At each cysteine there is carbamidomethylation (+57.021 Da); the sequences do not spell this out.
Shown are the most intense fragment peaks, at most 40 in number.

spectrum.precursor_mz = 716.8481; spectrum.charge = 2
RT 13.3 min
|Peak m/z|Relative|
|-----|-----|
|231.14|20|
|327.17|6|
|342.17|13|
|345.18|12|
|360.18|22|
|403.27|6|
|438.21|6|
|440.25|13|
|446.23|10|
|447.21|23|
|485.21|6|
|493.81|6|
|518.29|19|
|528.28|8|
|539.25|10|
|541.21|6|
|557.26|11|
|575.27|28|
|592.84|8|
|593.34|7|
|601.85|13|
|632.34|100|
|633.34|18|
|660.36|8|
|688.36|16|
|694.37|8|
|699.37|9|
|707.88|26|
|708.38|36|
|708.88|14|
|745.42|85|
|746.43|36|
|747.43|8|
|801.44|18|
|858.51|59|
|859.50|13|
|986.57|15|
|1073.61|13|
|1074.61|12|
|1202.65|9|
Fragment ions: {"403.27": "y3", "518.29": "y4", "632.34": "y5", "745.42": "y6", "858.51": "y7", "986.57": "y8", "493.81": "y8++", "1073.61": "y9", "1202.65": "y10", "601.85": "y10++", "231.14": "b2", "360.18": "b3", "447.21": "b4", "575.27": "b5", "688.36": "b6", "801.44": "b7", "528.28": "y9-H2O++", "592.84": "y10-H2O++", "342.17": "b3-H2O", "557.26": "b5-H2O", "660.36": "a6", "707.88": "prec-H2O++", "633.34": "y5 iso1", "746.43": "y6 iso1", "859.50": "y7 iso1"}
Best hit: TEESQLLNDEVR
Reliability: 99%
Calculated monoisotopic mass: 1431.6842 Da
Precursor mass error: -1.7 ppm
Matched intensity: 78%
Backbone bonds with an ion: 8 of 11
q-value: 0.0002
Protein: Putative uncharacterized protein YLR173W (YLR173W, Q06247)
Residues: 24-35
Species: Saccharomyces cerevisiae

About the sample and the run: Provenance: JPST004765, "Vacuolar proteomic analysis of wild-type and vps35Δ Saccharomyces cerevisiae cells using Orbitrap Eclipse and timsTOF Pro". Species: Saccharomyces cerevisiae. Experimental condition: strain: BY4741; material: isolated vacuoles; genotype: wild type; time: stationary phase. The protease used was trypsin. MS2 resolution: low (0.5 m/z tolerance).